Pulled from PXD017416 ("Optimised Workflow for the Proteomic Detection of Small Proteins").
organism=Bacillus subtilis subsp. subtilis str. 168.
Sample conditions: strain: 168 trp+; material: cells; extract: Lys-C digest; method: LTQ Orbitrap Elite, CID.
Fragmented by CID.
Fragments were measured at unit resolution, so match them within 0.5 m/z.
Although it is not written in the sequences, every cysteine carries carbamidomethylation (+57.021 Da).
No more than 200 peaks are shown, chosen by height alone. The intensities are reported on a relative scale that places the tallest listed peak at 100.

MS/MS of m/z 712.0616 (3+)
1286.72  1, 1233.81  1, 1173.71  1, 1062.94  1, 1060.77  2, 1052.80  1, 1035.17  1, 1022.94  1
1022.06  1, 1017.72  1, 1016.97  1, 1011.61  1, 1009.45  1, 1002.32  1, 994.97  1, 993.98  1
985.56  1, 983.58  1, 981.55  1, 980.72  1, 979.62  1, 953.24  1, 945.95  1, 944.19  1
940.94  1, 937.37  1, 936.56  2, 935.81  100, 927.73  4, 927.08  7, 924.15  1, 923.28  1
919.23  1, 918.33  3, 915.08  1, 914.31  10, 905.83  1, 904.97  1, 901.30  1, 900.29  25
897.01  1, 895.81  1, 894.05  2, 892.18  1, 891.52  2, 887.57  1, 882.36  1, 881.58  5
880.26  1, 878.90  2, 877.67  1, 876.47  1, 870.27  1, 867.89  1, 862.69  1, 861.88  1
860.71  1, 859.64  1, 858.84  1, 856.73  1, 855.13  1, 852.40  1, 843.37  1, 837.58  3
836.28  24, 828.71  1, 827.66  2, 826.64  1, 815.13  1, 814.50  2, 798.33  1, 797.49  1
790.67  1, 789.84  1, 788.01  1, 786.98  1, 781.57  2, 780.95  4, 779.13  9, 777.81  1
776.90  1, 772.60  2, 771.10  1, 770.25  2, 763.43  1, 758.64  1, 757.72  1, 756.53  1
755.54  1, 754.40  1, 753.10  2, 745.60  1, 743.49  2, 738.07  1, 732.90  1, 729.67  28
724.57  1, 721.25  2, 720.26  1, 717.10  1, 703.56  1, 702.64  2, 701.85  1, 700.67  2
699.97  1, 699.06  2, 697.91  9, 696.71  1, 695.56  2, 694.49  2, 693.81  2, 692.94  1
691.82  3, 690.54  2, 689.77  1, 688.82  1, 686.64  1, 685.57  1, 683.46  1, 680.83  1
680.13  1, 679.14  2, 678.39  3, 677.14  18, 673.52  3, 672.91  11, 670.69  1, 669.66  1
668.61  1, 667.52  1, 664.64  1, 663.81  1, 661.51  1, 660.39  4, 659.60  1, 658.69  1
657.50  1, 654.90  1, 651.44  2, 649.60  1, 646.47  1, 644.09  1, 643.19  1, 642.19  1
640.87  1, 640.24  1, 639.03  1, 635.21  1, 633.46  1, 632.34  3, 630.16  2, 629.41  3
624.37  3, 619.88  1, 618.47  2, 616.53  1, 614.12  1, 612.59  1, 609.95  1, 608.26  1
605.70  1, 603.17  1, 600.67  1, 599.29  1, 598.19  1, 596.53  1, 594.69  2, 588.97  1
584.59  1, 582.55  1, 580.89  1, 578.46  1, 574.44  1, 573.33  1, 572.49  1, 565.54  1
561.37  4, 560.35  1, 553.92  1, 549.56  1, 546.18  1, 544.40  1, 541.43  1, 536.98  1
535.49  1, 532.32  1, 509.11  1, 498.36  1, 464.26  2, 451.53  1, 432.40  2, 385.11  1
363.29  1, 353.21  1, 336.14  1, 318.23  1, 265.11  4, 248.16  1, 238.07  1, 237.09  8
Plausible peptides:
#1 TYAQNVISNAK[+43.0058]RLAEALTK [high]
Formula: C92H156N28O30
Mass error: +4.1 ppm
Bonds covered: 9 of 18
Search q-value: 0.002
Protein's organism: Bacillus subtilis
Precursor neutral mass: 2133.163 Da
Order not fixed by the main ion series: T1-Y2, N9-L13, E15-K19
Annotation: 237.09 -> a2, 265.11 -> b2, 561.37 -> y5, 629.41 -> y11^2+, 632.34 -> y6, 633.46 -> y6 M+1, 660.39 -> b6-NH3, 661.51 -> b6-NH3 M+1, 672.91 -> y12^2+, 677.14 -> b6, 729.67 -> y13^2+, 779.13 -> y14^2+, 836.28 -> y15^2+, 900.29 -> y16^2+, 935.81 -> y17^2+